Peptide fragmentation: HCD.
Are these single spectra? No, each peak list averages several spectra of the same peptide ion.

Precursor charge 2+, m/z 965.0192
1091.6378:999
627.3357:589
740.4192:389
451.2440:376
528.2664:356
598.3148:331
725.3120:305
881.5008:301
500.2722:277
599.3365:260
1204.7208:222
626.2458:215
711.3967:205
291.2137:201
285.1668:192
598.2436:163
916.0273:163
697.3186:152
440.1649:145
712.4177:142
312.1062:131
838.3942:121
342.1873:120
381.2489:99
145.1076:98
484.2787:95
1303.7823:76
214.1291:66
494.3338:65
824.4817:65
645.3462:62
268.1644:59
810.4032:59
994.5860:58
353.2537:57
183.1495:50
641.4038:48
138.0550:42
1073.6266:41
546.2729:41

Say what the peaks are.
291.2137,y1 +K[+144.1021]
451.2440,y2 +C[+57.0215]
598.3148,y3 +F
711.3967,y4 +L
824.4817,y5 +L
881.5008,y6 +G
994.5860,y7 +I
1091.6378,y8 +P
1204.7208,y9 +I
1303.7823,y10 +V
312.1062,b1 +[+144.1021]-S[+79.9663]
440.1649,b3 +AG
626.2458,b4 +W
725.3120,b5 +V
838.3942,b6 +I
285.1668,b2-H3PO4
342.1873,b3-H3PO4
528.2664,b4-H3PO4
627.3357,b5-H3PO4
740.4192,b6-H3PO4
598.2436,a4
697.3186,a5
810.4032,a6
916.0273,p-H3PO4^2+
268.1644,int. PIG
381.2489,int. IPIG
494.3338,int. PIGLL
641.4038,int. PIGLLF
145.1076,cleaved tag

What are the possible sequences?
[+144.1021]-S[+79.9663]AGWVIPIGLLFC[+57.0215]K[+144.1021] - 0.99

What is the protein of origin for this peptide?
Serotransferrin (Tf, Q921I1), residues 144 to 157.

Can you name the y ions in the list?
y1, y2, y3, y4, y5, y6, y7, y8, y9 and y10.